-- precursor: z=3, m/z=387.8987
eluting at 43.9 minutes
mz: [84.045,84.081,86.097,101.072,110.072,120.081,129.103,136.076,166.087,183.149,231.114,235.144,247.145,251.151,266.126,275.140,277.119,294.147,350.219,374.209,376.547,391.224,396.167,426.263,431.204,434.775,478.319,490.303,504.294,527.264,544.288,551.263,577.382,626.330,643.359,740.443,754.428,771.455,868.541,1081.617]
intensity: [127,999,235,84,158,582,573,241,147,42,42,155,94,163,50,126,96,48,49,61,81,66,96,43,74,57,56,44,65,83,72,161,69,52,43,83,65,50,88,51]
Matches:
  KYVKVLHQF	high, 99%
Modifications: none; Share of listed intensity explained: 70%; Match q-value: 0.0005; From protein: Zinc finger protein 626 (ZNF626, Q68DY1); Location: 149-157; Species: Homo sapiens; Order not shown by the fragments: K1-V3
What each peak is:
mz,ion
84.081,imm. K-NH3
120.081,imm. F
136.076,imm. Y
86.097,imm. L/I
251.151,LH internal
110.072,imm. H
166.087,y1
84.045,imm. Q-NH3
275.140,b2-NH3
277.119,y2-NH3
868.541,b7
101.072,imm. Q
527.264,y4-NH3
431.204,y3
544.288,y4
754.428,y6-NH3
374.209,b3-NH3
434.775,b7++
626.330,y5-NH3
266.126,HQ internal
771.455,y6
350.219,VLH internal
294.147,y2
490.303,YVKV internal
643.359,y5
426.263,b7-NH3++

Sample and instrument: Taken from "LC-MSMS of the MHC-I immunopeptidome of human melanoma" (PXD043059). Biological source: Homo sapiens. Sample details: extract: MHC class I immunoprecipitated peptides. Measurement was carried out with no protease digestion. Tandem mass spectra were obtained on orbitrap.